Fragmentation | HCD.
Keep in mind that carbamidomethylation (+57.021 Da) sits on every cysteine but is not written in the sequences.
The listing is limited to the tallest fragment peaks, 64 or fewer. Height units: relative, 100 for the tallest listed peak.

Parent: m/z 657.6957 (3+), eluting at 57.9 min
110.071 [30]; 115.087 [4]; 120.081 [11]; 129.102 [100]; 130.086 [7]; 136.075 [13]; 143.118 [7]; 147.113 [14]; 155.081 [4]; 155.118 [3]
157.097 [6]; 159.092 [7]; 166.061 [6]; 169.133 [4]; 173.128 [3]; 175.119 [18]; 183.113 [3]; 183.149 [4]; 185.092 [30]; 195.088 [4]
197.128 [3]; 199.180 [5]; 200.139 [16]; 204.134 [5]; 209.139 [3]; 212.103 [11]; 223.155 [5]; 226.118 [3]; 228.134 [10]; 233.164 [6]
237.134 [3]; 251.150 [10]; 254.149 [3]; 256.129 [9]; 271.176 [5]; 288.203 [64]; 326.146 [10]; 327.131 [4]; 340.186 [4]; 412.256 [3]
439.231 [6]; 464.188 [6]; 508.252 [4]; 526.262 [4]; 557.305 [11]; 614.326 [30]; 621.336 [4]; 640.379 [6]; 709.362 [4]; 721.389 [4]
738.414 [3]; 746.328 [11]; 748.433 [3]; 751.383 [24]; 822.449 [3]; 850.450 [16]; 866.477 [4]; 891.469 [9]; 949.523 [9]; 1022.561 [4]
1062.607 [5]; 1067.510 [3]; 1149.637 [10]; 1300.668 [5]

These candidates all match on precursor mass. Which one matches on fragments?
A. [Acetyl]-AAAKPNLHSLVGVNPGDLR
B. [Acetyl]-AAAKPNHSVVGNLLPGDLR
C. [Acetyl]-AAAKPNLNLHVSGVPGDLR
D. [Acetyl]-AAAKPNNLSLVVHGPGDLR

D ([Acetyl]-AAAKPNNLSLVVHGPGDLR). The number of matched b and y ions is 5 for A, 5 for B, 7 for C and 14 for D.

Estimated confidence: 99%
Fragment ions: 110.07: imm H | 155.08: internal GP | 157.10: a2 | 175.12: y1 | 185.09: b2 | 195.09: internal HG | 200.14: internal AK | 209.14: internal VH-CO | 212.10: internal PN | 228.13: a3 | 237.13: internal VH | 256.13: b3 | 271.18: y2-NH3 | 288.20: y2 | 326.15: internal PNN | 327.13: internal GPGD | 439.23: internal PNNL | 526.26: internal PNNLS | 557.31: y5 | 614.33: y6 | 709.36: b7 | 751.38: y7 | 822.45: b8 | 850.45: y8 | 891.47: b9-H2O | 949.52: y9 | 1022.56: b10 | 1062.61: y10 | 1149.64: y11